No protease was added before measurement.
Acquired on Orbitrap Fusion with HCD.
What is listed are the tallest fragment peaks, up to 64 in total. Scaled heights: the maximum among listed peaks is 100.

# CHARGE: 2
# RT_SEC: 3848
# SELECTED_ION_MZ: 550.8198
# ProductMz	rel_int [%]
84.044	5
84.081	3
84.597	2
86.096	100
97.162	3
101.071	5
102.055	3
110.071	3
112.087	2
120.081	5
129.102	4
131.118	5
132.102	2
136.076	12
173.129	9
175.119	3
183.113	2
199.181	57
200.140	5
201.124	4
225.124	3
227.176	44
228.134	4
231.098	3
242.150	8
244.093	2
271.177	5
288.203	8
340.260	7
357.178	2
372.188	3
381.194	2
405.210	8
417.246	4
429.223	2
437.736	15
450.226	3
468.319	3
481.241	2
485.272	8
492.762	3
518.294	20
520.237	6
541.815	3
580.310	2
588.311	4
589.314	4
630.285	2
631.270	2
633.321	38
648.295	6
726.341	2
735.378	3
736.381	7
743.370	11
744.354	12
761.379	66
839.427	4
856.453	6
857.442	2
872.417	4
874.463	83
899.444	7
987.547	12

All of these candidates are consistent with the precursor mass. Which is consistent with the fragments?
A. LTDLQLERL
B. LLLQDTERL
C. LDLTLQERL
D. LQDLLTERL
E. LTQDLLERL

Answer: B (LLLQDTERL). Matched fragment ions of the b and y series: 5 for A, 14 for B, 5 for C, 8 for D and 5 for E.

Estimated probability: 99%
Peaks accounted for:
y1 132.10
y2 288.20
y3 417.25
y4 518.29
y5 633.32
y6 761.38
y6++ 381.19
y7 874.46
y7++ 437.74
y8 987.55
b2 227.18
b3 340.26
b4 468.32
b8++ 485.27
y2-NH3 271.18
y6-H2O 743.37
y6-NH3 744.35
y6-H2O++ 372.19
y7-H2O 856.45
y7-NH3 857.44
y7-NH3++ 429.22
a2 199.18
precursor-H2O++ 541.82
internal-TE 231.10
internal-LQ 242.15
internal-QD 244.09
internal-LQD 357.18
imm(E-H2O) 84.04
imm(L/I) 86.10
imm(Q) 101.07
imm(E) 102.06
imm(R-NH3) 112.09